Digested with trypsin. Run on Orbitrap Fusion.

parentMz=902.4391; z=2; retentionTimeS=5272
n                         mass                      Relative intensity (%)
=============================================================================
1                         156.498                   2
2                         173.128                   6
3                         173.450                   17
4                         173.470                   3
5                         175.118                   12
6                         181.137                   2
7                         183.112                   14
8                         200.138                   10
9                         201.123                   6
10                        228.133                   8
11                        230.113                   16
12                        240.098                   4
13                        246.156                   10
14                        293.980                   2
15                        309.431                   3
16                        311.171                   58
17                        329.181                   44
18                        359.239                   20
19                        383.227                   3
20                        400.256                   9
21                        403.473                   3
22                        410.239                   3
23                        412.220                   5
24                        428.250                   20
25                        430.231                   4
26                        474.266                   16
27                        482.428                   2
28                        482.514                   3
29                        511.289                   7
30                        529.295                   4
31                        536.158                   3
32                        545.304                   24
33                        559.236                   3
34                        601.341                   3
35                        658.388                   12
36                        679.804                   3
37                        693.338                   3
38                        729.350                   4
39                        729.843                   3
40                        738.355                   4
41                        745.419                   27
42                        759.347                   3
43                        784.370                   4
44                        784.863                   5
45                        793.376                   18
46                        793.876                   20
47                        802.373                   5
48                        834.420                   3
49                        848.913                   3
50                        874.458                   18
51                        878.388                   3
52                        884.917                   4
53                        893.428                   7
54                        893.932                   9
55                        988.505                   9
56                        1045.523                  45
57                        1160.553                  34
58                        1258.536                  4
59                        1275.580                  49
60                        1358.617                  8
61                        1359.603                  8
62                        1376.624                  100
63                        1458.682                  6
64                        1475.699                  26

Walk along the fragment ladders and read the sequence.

In neutral form, the 2+ precursor at m/z 902.4391 has a mass of 1802.864 Da.

The y series is read from the C-terminus and starts from water plus a proton (19.018):
y1 175.118: +156.100 = R
y2 246.156: +71.038 = A
y3 359.239: +113.083 = L/I
y4 474.266: +115.027 = D
y5 545.304: +71.038 = A
y6 658.388: +113.084 = L/I
y7 745.419: +87.031 = S
y8 874.458: +129.039 = E
y9 988.505: +114.047 = N
y10 1045.523: +57.018 = G
y11 1160.553: +115.030 = D
y12 1275.580: +115.027 = D
y13 1376.624: +101.044 = T
y14 1475.699: +99.075 = V
Final y -> MH+: 328.17 = a gap (residues unknown)

Start at 1.007 (a proton) and follow the b series from the N-terminus:
b2 201.123: +200.116 = a gap that may be L/I + S, or T + V (this step gives no order)
b3 329.181: +128.058 = Q
b4 428.250: +99.069 = V
b5 529.295: +101.045 = T
b7 759.347: +230.052 = a gap consistent with D + D

That gives <200.116>QVTDDGNESLADLAR; these steps do not settle the rest. Leu and Ile weigh the same, so both are written L.

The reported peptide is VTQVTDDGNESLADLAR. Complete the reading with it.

VT weighs 200.116, for the gap of 200.116.
Its calculated mass is 1802.865 Da, and the precursor gives 1802.864.

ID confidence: near certain
Annotation:
mz,ion
173.13,a2
175.12,y1
183.11,b2-18
200.14,int. QV-28
201.12,b2
228.13,int. QV
230.11,int. TQ
246.16,y2
311.17,b3-18
329.18,b3
359.24,y3
400.26,a4
410.24,b4-18
428.25,b4
430.23,int. TQVT
474.27,y4
511.29,b5-18
529.30,b5
545.30,y5
658.39,y6
729.35,y14-18^2
729.84,y14-17^2
738.36,y14^2
745.42,y7
759.35,b7
793.38,y15-18^2
793.88,y15-18^2 13C
802.37,y15^2
874.46,y8
893.43,precursor-18^2
893.93,precursor-17^2
988.51,y9
1045.52,y10
1160.55,y11
1275.58,y12
1358.62,y13-18
1359.60,y13-17
1376.62,y13
1475.70,y14